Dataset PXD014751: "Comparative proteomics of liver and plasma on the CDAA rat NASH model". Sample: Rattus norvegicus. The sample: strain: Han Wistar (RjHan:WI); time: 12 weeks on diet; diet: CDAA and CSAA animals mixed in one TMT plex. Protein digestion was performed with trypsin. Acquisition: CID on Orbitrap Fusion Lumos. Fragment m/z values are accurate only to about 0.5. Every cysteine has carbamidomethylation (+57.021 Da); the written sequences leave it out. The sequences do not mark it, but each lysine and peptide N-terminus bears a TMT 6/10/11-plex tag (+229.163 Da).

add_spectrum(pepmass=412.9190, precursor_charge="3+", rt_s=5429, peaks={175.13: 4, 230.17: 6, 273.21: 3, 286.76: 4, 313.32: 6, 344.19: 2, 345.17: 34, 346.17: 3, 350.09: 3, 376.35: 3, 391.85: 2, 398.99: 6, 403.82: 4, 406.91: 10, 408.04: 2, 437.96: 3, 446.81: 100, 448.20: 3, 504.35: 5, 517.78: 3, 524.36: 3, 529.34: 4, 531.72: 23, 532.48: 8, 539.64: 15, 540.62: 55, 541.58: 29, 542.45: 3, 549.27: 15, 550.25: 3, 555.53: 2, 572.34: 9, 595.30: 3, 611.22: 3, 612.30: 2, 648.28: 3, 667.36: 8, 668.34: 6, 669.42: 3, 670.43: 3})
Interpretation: DFGVGKR
Assignment confidence: 95%
Modified residues: only the fixed ones
Elemental formula: C50[13C]8H95N13[15N]2O14
Calculated mass: 1235.7392 Da
Cleavages seen: 4 of 6
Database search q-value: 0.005
Order taken from the database: F2-G3, G5-K6
Identified fragments: 175.13: y1 | 345.17: b1 | 406.91: parent-18^3 | 446.81: y6^2 | 531.72: b6^2 | 549.27: b3 | 550.25: b3 M+1 | 572.34: y3-17 | 648.28: b4